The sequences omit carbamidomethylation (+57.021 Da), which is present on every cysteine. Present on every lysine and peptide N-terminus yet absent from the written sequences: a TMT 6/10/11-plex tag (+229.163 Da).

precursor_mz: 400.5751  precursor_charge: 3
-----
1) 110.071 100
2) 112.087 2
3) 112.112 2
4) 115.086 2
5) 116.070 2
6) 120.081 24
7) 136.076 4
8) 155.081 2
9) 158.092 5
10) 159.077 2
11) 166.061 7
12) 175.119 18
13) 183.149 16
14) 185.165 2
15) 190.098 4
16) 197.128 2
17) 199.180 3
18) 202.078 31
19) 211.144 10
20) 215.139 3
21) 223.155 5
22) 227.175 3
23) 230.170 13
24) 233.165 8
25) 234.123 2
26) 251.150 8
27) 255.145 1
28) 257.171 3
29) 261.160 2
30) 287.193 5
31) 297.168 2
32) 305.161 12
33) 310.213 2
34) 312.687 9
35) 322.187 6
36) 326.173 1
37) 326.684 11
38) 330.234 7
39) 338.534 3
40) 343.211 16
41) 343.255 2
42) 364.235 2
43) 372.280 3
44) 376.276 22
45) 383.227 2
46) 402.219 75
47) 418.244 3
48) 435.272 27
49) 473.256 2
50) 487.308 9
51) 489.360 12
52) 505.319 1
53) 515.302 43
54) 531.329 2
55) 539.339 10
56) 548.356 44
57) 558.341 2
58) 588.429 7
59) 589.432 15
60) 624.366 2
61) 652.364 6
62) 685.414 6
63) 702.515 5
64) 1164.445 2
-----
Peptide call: GDIHLLFR
ID confidence: 0.99
Other contenders: none in contention
Modifications: only the fixed ones; Formula: C53[13C]4H91N14[15N]O13; Error: +0.8 ppm; Explained intensity: 69%; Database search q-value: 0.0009; Precursor neutral mass: 1198.703 Da; Residues whose order the peaks leave open: none
What each peak is: y1 175.119; y2 322.187; y3 435.272; y4 548.356; y5 685.414; y5^2 343.211; b1 287.193; b2 402.219; b3 515.302; b4 652.364; b4^2 326.684; b5^2 383.227; y1-17 158.092; y2-17 305.161; y3-17 418.244; y4-17 531.329; a3 487.308; a4 624.366; internal-LL-28 199.180; internal-IH-28 223.155; internal-LL 227.175; internal-LF-28 233.165; internal-IH 251.150; internal-LF 261.160; internal-IHL 364.235; imm. H 110.071; imm. R-17 112.087; imm. F 120.081; tag ion 230.170

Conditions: This one is from Chryseobacterium sp. P567. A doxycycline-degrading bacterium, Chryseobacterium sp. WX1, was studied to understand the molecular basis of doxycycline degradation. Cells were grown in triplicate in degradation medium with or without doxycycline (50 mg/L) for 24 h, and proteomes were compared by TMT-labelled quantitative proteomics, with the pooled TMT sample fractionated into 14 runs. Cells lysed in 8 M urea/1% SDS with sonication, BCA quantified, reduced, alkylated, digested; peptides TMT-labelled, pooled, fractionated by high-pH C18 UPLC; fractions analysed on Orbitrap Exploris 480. The protease used was trypsin. Peptides were fragmented with HCD and the spectra were recorded on Orbitrap Exploris 480.